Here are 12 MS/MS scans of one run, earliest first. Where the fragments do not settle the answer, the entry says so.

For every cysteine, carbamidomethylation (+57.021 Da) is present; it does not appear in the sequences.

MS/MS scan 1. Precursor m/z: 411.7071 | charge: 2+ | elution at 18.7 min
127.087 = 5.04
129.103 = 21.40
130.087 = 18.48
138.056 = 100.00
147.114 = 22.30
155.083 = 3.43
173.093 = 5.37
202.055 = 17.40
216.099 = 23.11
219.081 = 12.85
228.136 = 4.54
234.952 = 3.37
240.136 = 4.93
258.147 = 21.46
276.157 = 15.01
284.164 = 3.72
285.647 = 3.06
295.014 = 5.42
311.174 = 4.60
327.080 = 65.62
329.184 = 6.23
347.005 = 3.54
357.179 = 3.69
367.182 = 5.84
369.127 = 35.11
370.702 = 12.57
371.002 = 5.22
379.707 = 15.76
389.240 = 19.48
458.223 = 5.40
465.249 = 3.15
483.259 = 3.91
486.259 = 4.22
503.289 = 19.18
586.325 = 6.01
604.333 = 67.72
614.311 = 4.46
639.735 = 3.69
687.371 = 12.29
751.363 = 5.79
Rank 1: AM(+15.99)TNLEK
Match confidence: almost certain, 99%
Modified residues: oxidation on M2; Bonds covered: 6 of 6; Residues whose order the peaks leave open: none
Matched peaks:
- 604.33: y5
- 147.11: y1
- 258.15: y2-H2O
- 129.10: y1-H2O
- 389.24: y3
- 503.29: y4
- 130.09: y1-NH3
- 379.71: precursor-CH4SO++
- 276.16: y2
- 219.08: b2
- 687.37: y6-CH4SO
- 329.18: int. TNL
- 586.33: y5-H2O
- 367.18: y6-H2O++
- 751.36: y6
- 311.17: int. TNL-H2O
- 486.26: y4-NH3
- 483.26: b5-CH4SO
- 357.18: int. NLE
- 155.08: b2-CH4SO

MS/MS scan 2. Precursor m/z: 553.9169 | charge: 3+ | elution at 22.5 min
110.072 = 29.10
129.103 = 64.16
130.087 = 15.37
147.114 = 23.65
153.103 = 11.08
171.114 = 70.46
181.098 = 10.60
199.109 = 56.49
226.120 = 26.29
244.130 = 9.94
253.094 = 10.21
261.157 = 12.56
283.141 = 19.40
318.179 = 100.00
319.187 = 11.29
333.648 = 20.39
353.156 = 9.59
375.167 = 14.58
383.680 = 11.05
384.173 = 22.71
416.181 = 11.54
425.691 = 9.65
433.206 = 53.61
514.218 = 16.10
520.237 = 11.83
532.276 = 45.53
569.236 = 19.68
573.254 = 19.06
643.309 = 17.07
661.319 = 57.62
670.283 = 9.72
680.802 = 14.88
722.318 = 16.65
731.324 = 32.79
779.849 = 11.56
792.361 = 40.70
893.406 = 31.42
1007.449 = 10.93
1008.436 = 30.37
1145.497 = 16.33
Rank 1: TPTSQHN(+0.98)TMEVDGNK
Match confidence: almost certain, 99%
Modified residues: deamidation on N7; Bonds covered: 13 of 14; Residues whose order the peaks leave open: S4-Q5
Matched peaks:
- 318.18: y3
- 171.11: a2
- 129.10: y1-H2O
- 661.32: y6
- 199.11: b2
- 433.21: y4
- 532.28: y5
- 792.36: y7
- 731.32: y13++
- 893.41: y8
- 1008.44: y9
- 110.07: imm. H
- 147.11: y1
- 384.17: b7++
- 573.25: y10++
- 643.31: y6-H2O
- 722.32: y13-H2O++
- 1145.50: y10
- 130.09: y1-NH3
- 680.80: y12++
- 375.17: b7-H2O++
- 261.16: y2
- 520.24: y14+++
- 779.85: y14++
- 416.18: y4-NH3
- 181.10: b2-H2O
- 253.09: int. HN(+0.98)
- 244.13: y2-NH3
- 425.69: b8-H2O++
- 353.16: int. SQH

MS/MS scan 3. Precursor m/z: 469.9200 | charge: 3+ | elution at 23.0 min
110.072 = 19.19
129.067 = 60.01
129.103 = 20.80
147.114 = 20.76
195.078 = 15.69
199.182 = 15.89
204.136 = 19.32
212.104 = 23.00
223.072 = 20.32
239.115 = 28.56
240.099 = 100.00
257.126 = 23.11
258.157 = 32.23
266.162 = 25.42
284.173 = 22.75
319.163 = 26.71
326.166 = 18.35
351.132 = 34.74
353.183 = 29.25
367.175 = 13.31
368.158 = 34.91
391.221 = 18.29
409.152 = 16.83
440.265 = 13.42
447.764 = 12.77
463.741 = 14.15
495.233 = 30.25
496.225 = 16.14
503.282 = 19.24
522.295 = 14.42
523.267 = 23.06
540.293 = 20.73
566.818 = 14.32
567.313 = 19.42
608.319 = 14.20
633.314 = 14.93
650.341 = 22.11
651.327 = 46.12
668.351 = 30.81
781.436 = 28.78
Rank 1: QQQQLIQQQHK at M+1
Match confidence: about even, 60%
Next best: QQQQ(+0.98)LIQQQHK [less likely, 15%]; QQQQ(+0.98)LLQQQHK [less likely, 15%]
Matched peaks (best match):
- 240.10: b2-NH3
- 651.33: y5-NH3
- 368.16: b3-NH3
- 668.35: y5
- 495.23: b4-H2O
- 781.44: y6
- 239.12: b2-H2O
- 266.16: y2-H2O
- 257.13: b2
- 523.27: y4-NH3
- 284.17: y2
- 129.10: y1-H2O
- 147.11: y1
- 540.29: y4
- 567.31: y9-NH3++
- 503.28: y8-NH3++
- 110.07: imm. H
- 326.17: y5-NH3++
- 391.22: y6++
- 608.32: b5-H2O
- 367.18: b3-H2O
- 447.76: y7++

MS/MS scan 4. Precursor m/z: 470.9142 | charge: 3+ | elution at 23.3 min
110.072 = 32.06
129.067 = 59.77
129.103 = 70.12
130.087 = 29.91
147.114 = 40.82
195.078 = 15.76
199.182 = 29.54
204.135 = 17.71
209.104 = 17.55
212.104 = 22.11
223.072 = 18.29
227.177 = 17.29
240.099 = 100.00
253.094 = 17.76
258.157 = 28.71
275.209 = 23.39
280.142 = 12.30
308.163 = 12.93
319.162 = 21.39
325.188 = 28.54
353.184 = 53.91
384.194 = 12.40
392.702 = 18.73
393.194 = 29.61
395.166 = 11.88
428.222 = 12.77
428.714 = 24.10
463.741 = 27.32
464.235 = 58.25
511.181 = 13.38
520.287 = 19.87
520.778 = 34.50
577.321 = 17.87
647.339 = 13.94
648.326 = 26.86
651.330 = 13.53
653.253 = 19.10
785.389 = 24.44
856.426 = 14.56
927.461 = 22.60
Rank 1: EQLLAAHDEQ(+0.98)KK
Match confidence: almost certain, 99%
Modified residues: deamidation on Q10; Bonds covered: 8 of 11; Residues whose order the peaks leave open: E1-Q2, D8-Q10
Matched peaks:
- 240.10: b2-H2O
- 129.10: y1-H2O
- 464.24: y8++
- 353.18: b3-H2O
- 147.11: y1
- 520.78: y9++
- 110.07: imm. H
- 130.09: y1-NH3
- 393.19: y6++
- 199.18: int. LL-CO
- 648.33: y5
- 785.39: y6
- 428.71: y7++
- 275.21: y2
- 927.46: y8
- 577.32: y10++
- 253.09: int. HD
- 209.10: int. AH
- 227.18: int. LL
- 856.43: y7
- 511.18: int. HDEQ(+0.98)
- 384.19: y6-H2O++
- 280.14: int. AAH

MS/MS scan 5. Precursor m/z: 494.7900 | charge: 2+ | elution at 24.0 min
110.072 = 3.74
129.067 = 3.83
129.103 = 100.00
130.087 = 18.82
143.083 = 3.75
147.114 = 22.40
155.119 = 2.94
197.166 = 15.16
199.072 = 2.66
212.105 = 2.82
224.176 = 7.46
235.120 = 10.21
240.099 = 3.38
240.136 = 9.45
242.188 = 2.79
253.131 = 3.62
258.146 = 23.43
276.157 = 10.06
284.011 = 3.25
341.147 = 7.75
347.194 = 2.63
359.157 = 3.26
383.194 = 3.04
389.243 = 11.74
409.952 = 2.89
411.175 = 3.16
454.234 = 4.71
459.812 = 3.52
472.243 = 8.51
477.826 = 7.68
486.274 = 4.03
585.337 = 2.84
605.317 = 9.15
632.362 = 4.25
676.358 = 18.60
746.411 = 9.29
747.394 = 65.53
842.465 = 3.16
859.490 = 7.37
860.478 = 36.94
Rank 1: KLAASQ(+0.98)IEK
Match confidence: almost certain, 99%
Modified residues: deamidation on Q6; Bonds covered: 7 of 8; Residues whose order the peaks leave open: S5-Q6
Matched peaks:
- 129.10: y1-H2O
- 747.39: y7
- 860.48: y8
- 258.15: y2-H2O
- 147.11: y1
- 130.09: y1-NH3
- 676.36: y6
- 389.24: y3
- 276.16: y2
- 605.32: y5
- 224.18: b2-H2O
- 486.27: precursor-NH3++
- 143.08: int. AA
- 359.16: int. AASQ(+0.98)
- 842.47: b8
- 242.19: b2

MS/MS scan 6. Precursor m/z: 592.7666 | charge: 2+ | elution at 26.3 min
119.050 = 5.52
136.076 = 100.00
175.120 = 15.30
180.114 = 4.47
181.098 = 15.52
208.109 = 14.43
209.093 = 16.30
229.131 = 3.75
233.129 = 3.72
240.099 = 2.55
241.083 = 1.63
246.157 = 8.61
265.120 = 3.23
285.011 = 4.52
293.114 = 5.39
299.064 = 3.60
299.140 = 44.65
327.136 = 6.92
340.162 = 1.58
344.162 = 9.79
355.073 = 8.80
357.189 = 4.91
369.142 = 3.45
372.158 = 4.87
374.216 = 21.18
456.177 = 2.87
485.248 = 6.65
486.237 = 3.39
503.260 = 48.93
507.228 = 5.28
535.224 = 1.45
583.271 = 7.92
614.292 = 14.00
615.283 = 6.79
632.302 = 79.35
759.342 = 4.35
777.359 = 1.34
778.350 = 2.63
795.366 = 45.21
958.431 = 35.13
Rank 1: Q(+0.98)PYYEEQAR
Match confidence: almost certain, 99%
Modified residues: deamidation on Q1; Bonds covered: 7 of 8; Residues whose order the peaks leave open: Q1-P2
Matched peaks:
- 136.08: imm. Y
- 632.30: y5
- 503.26: y4
- 795.37: y6
- 299.14: int. YY-CO
- 958.43: y7
- 374.22: y3
- 209.09: b2-H2O
- 175.12: y1
- 614.29: y5-H2O
- 246.16: y2
- 327.14: int. YY
- 485.25: y4-H2O
- 293.11: int. YE
- 357.19: y3-NH3
- 372.16: b3-H2O
- 229.13: y2-NH3
- 486.24: y4-NH3
- 265.12: int. YE-CO
- 456.18: int. YYE
- 535.22: b4-H2O
- 777.36: y6-H2O

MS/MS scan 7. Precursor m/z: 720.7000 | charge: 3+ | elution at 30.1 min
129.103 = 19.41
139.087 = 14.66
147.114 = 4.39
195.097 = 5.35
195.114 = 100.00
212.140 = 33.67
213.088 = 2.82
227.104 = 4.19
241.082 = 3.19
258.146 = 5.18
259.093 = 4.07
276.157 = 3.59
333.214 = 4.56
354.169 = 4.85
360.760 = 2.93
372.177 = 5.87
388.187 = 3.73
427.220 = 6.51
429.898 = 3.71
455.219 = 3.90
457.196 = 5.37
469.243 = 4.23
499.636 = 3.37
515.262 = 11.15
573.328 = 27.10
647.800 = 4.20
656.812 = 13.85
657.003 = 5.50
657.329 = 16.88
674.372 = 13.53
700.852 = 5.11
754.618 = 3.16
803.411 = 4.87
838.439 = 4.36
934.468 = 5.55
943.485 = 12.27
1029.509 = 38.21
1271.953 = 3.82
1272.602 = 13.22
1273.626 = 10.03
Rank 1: KM(+15.99)EELIKNEPEETPSIEK
Match confidence: highly likely, 90%
Modified residues: oxidation on M2; Bonds covered: 8 of 17; Residues whose order the peaks leave open: K1-I6, N8-E9, P10-E11, P14-I16
Matched peaks:
- 1029.51: y9
- 212.14: b2-CH4SO
- 573.33: y5
- 129.10: y1-H2O
- 674.37: y6
- 1272.60: y11
- 515.26: y9++
- 427.22: int. PSIE
- 372.18: int. EEL
- 457.20: int. PEET
- 258.15: y2-H2O
- 700.85: y12++
- 803.41: y7
- 354.17: int. EEL-H2O
- 147.11: y1
- 469.24: int. KNEP
- 276.16: y2

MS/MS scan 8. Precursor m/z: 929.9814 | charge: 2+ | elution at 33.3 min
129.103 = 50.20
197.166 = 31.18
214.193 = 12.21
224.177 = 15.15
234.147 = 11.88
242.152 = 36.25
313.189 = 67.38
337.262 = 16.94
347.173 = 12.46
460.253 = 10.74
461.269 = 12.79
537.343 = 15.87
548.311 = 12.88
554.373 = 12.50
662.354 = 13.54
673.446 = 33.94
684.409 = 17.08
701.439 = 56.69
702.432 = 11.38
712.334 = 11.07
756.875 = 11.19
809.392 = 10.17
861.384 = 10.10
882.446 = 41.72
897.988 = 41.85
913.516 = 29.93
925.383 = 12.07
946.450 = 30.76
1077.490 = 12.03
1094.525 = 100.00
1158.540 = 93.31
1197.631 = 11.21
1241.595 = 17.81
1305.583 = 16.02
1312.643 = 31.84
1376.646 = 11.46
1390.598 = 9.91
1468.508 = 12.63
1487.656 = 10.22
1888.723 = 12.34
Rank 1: KILQAFPDM(+15.99)HNSNISK
Match confidence: almost certain, 99%
Modified residues: oxidation on M9; Bonds covered: 10 of 15; Residues whose order the peaks leave open: K1-I2, L3-Q4, P7-D8, M9-H10, S15-K16
Matched peaks:
- 1158.54: y10
- 313.19: int. LQA
- 701.44: b6
- 129.10: y1-H2O
- 897.99: precursor-CH4SO++
- 882.45: y8-CH4SO
- 242.15: int. LQ
- 673.45: a6
- 1312.64: y12-CH4SO
- 946.45: y8
- 913.52: b8
- 1241.60: y11-CH4SO
- 684.41: b6-NH3
- 337.26: b3-H2O
- 1305.58: y11
- 537.34: b5-NH3
- 224.18: b2-H2O
- 662.35: y6
- 548.31: y5
- 461.27: y4
- 554.37: b5
- 347.17: int. QAF
- 214.19: a2
- 234.15: y2
- 1376.65: y12
- 1197.63: b10
- 756.88: b13++
- 1487.66: y13-NH3
- 809.39: y14++

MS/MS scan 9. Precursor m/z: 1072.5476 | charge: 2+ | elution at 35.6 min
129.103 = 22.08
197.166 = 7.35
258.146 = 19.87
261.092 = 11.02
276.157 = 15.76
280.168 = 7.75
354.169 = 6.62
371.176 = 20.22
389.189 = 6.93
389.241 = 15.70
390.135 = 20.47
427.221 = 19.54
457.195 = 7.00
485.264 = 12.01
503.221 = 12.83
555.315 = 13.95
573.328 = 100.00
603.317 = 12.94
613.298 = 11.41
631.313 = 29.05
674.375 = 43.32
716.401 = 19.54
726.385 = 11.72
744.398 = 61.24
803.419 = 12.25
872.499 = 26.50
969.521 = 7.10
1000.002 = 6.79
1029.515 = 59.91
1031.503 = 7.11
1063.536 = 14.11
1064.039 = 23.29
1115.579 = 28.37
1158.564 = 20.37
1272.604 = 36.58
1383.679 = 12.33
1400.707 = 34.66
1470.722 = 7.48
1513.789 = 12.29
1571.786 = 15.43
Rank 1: KMEELIKNEPEETPSIEK
Match confidence: almost certain, 99%
Modified residues: none; Bonds covered: 11 of 17; Residues whose order the peaks leave open: K1-E3, E4-L5, P10-E11, P14-S15, E17-K18
Matched peaks:
- 573.33: y5
- 744.40: b6
- 1029.52: y9
- 674.38: y6
- 1272.60: y11
- 1400.71: y12
- 631.31: b5
- 1115.58: b9
- 872.50: b7
- 1064.04: precursor-NH3++
- 129.10: y1-H2O
- 390.14: int. MEE
- 1158.56: y10
- 371.18: b3-H2O
- 258.15: y2-H2O
- 427.22: int. PSIE
- 716.40: a6
- 276.16: y2
- 389.24: y3
- 1571.79: b13
- 1063.54: precursor-H2O++
- 555.32: y5-H2O
- 603.32: a5
- 503.22: int. MEEL
- 1383.68: y12-NH3
- 1513.79: y13
- 803.42: y7
- 485.26: int. EELI
- 726.39: b6-H2O
- 613.30: b5-H2O
- 261.09: int. ME
- 1470.72: b12
- 969.52: b8-NH3
- 457.20: int. PEET
- 389.19: b3
- 1000.00: y17-NH3++

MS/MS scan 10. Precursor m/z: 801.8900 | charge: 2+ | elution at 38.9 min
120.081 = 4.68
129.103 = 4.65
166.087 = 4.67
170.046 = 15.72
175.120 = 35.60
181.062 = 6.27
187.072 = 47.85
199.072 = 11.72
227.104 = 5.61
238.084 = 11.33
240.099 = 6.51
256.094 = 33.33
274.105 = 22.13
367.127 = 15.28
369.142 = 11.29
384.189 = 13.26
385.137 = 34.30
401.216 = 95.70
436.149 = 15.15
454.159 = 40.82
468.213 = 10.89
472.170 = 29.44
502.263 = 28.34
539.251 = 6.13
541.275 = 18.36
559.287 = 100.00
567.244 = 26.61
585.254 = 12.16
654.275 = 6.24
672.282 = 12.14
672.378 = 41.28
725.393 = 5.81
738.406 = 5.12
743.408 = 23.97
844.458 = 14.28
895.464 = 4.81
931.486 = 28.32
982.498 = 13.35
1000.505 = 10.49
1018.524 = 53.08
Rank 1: (-17.03)-QSGESLSSTALGTPER
Match confidence: almost certain, 99%
Modified residues: cyclisation to pyroglutamate on the N-terminus; Bonds covered: 12 of 15; Residues whose order the peaks leave open: Q1-S2, A10-L11, P14-E15
Matched peaks:
- 559.29: y5
- 401.22: y3
- 1018.52: y10
- 187.07: int. GE
- 454.16: b5-H2O
- 175.12: y1
- 385.14: b4
- 256.09: b3
- 472.17: b5
- 502.26: y4
- 931.49: y9
- 567.24: b6-H2O
- 743.41: y7
- 274.11: int. SGE
- 541.28: y5-H2O
- 367.13: b4-H2O
- 844.46: y8
- 384.19: y3-NH3
- 585.25: b6
- 672.28: b7
- 199.07: b2
- 238.08: b3-H2O
- 1000.51: y10-H2O
- 181.06: b2-H2O
- 654.28: b7-H2O
- 725.39: y7-H2O
- 227.10: int. PE

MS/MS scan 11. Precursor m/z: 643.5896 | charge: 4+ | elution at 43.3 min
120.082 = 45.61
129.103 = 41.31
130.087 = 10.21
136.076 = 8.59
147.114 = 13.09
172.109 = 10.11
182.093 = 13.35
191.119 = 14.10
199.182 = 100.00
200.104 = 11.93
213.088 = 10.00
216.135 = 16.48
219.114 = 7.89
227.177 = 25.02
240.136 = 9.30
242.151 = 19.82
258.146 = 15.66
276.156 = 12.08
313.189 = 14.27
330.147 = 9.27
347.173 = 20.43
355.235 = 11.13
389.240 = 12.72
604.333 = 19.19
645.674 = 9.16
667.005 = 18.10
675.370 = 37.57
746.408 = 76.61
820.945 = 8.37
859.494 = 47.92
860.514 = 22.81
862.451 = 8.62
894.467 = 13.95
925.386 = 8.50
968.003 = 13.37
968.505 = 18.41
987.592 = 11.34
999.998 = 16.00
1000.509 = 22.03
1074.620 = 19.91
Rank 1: ILQAFPDM(+15.99)HNSNISKILGSRWK
Match confidence: about even, 60%
Matched peaks:
- 199.18: a2
- 120.08: imm. F
- 129.10: y1-H2O
- 227.18: b2
- 1000.51: y17++ iso1
- 667.01: y17+++
- 1000.00: y17++
- 258.15: int. LGS
- 313.19: int. LQA
- 147.11: y1
- 987.59: y8
- 355.24: b3
- 130.09: y1-NH3
- 240.14: int. LGS-H2O

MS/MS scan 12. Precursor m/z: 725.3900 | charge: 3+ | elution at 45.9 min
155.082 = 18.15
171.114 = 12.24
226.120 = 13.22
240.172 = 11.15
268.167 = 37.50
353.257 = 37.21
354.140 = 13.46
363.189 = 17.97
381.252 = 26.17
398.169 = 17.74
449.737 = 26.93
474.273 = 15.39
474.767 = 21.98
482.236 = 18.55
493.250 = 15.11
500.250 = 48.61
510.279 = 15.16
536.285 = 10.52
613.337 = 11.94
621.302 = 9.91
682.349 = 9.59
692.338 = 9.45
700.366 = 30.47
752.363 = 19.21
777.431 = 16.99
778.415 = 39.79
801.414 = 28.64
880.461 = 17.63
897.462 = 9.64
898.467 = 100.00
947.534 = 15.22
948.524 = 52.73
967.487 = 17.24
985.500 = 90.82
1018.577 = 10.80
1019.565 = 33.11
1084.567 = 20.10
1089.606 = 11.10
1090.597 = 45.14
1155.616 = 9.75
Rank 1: LPGIPQGN(+0.98)LGAAVSPTSIHTDK
Match confidence: more likely than not, 75%
Next best: LPGIPQ(+0.98)GNLGAAVSPTSIHTDK [less likely, 20%]
Matched peaks (best match):
- 898.47: y8
- 985.50: y9
- 948.52: b10
- 500.25: y4
- 1090.60: b12
- 778.42: b8
- 268.17: b3
- 353.26: a4
- 1019.57: b11
- 700.37: y6
- 801.41: y7
- 449.74: y8++
- 381.25: b4
- 1084.57: y10
- 482.24: y4-H2O
- 155.08: int. PG
- 363.19: y3
- 398.17: int. PQGN(+0.98)
- 880.46: y8-H2O
- 967.49: y9-H2O
- 493.25: y9++
- 354.14: int. HTD
- 226.12: int. PQ
- 171.11: int. GI
- 613.34: y5
- 240.17: a3
- 536.29: int. PTSIH
- 1155.62: y11
- 897.46: y18++
- 682.35: y6-H2O

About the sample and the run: The sample is from Homo sapiens. The proteins were cleaved with trypsin. Method used for fragmentation: HCD.